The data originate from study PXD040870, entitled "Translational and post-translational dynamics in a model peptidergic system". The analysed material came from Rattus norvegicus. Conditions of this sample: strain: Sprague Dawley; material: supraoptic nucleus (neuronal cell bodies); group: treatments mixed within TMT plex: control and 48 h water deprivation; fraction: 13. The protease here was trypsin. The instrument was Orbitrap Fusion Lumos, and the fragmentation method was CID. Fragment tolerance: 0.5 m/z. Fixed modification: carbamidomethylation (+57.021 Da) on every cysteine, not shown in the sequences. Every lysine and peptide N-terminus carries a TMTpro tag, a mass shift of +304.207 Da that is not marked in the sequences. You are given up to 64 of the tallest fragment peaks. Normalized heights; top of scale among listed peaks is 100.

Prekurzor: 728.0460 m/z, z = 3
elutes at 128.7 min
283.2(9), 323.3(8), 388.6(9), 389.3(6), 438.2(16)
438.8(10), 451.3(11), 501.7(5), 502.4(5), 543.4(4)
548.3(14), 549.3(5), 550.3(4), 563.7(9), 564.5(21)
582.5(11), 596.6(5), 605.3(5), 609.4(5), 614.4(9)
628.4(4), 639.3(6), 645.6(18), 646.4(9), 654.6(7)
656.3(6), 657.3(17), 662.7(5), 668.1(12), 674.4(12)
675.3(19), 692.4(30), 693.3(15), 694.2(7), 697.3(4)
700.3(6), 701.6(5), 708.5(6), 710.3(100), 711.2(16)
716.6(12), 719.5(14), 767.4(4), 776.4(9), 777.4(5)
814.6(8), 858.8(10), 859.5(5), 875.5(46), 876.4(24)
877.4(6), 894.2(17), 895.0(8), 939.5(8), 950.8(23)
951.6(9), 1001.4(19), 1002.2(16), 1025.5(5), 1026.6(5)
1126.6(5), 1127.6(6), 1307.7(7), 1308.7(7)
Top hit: ENPMVPIGCLGTAAALTY 90%
Modified residues: only the fixed ones; Theoretical neutral mass: 2181.1135 Da; Mass error: +1.2 ppm
Fragment ions: [(283.2, "y2"), (323.3, "b3++"), (548.3, "b2"), (549.3, "b2 M+1"), (609.4, "y6"), (628.4, "b3-NH3"), (645.6, "b3 or y13-H2O++"), (692.4, "y7-H2O"), (693.3, "y7-H2O M+1"), (708.5, "b10++"), (710.3, "y7"), (711.2, "y7 M+1"), (767.4, "y8"), (776.4, "b4"), (777.4, "b4 M+1"), (858.8, "b14++"), (875.5, "b5"), (876.4, "b5 M+1"), (894.2, "b15++"), (950.8, "b16++"), (1001.4, "b17++"), (1307.7, "y13")]